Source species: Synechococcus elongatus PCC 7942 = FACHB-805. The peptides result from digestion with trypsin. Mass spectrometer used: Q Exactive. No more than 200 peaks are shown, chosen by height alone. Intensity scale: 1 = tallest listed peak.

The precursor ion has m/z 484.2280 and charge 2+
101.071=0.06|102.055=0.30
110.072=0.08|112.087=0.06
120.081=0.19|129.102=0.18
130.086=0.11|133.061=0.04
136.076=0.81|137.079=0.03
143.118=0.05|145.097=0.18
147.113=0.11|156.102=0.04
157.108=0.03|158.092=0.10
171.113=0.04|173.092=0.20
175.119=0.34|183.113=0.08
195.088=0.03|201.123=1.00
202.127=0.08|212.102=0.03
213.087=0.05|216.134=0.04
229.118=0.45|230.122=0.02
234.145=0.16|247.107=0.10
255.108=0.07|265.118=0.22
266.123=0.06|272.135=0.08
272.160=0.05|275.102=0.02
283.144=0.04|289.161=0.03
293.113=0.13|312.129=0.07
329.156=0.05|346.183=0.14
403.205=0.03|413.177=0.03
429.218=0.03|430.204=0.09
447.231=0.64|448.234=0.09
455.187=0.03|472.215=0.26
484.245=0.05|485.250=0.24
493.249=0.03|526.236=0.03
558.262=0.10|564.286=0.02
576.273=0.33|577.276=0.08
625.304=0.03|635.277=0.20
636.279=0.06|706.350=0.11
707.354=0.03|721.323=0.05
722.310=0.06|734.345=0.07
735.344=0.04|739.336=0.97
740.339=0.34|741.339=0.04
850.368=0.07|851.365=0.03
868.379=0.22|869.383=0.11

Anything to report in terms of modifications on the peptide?
Negative.

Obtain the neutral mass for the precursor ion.
Multiplying (m/z − 1.00728) by 2 gives a neutral mass of 966.441 Da.

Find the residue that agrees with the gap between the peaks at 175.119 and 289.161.
The interval measures 114.042 and matches asparagine (N), residue mass 114.043.

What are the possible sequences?
VEYETGNR
Match probability: 99%
Alternative assignments: none found

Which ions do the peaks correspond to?
y1 175.119, y2 289.161, y3 346.183, y4 447.231, y5 576.273, y6 739.336, y7 868.379, b2 229.118, y1-H2O 157.108, y1-NH3 158.092, y2-NH3 272.135, y3-NH3 329.156, y4-H2O 429.218, y4-NH3 430.204, y5-H2O 558.262, y6-H2O 721.323, y6-NH3 722.310, y7-H2O 850.368, a2 201.123, int EY-CO 265.118, int EY-H2O 275.102, int EY 293.113, Imm-E 102.055, Imm-R-NH3 112.087, Imm-Y 136.076, Imm-Y iso1 137.079, a2 iso1 202.127, b2 iso1 230.122, int EY-CO iso1 266.123, y4 iso1 448.234, y5 iso1 577.276, y6 iso1 740.339, y6 iso2 741.339, y7-H2O iso1 851.365, y7 iso1 869.383

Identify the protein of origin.
Elongation factor Tu (tuf, P33171), residues 68 to 75.

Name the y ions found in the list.
y1, y2, y3, y4, y5, y6 and y7.